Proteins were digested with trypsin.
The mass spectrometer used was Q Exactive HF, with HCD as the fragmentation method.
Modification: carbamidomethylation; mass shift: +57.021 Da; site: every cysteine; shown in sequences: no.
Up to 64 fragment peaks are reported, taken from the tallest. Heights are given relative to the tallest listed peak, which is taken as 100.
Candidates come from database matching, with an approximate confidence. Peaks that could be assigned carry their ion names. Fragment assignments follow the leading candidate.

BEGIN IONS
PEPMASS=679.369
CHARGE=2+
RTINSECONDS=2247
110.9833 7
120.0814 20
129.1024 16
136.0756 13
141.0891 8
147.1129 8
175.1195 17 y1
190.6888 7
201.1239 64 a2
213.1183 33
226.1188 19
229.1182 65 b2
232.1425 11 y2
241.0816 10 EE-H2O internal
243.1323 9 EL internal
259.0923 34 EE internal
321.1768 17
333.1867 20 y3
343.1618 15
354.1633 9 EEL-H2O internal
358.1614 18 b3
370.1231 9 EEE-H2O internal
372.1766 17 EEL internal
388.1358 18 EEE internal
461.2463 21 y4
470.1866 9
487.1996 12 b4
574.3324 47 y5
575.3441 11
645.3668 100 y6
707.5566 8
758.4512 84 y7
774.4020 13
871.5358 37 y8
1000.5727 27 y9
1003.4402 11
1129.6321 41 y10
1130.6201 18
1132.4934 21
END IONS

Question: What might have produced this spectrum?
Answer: VEEELLALQTGR
Estimated confidence: near certain

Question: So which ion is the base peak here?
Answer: The identity of the m/z 645.3668 peak is y6: the last 6 residues (ALQTGR), charge 1+.

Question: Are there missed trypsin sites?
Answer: None.

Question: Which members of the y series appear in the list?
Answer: y1, y2, y3, y4, y5, y6, y7, y8, y9 and y10.